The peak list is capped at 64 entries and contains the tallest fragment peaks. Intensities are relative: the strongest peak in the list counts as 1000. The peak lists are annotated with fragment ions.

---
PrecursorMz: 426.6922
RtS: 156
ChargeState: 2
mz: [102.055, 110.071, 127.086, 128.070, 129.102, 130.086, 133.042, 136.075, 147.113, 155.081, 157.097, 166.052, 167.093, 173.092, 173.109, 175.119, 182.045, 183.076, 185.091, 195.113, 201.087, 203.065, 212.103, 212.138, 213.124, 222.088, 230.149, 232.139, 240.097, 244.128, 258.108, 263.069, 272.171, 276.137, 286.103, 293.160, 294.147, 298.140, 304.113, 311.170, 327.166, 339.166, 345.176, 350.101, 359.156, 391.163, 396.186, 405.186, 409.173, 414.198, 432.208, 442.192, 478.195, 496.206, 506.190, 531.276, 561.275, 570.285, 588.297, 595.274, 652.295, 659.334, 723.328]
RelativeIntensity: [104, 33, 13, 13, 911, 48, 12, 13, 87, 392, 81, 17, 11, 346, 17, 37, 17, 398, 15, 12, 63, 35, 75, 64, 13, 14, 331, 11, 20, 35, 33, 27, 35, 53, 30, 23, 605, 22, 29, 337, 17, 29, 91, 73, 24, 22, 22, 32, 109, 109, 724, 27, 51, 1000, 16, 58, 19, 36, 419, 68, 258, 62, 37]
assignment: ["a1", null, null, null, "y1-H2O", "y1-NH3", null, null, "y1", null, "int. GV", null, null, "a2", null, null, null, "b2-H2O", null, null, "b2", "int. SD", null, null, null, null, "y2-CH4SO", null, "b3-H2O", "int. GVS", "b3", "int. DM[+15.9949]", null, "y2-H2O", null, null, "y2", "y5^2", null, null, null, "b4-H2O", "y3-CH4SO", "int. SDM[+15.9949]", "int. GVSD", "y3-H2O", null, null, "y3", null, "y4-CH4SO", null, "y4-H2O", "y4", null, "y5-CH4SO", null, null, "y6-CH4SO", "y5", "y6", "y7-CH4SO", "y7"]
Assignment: EAGVSDM[+15.9949]K (high, 99%)
Calculated mass: 851.3695 Da; Error: +0.4 ppm; Measured neutral mass: 851.370 Da; Order not shown by the fragments: none

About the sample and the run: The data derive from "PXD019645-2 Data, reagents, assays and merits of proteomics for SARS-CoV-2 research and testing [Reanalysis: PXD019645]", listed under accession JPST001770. Peptides were produced with trypsin as the protease. Acquired on Orbitrap Fusion Lumos.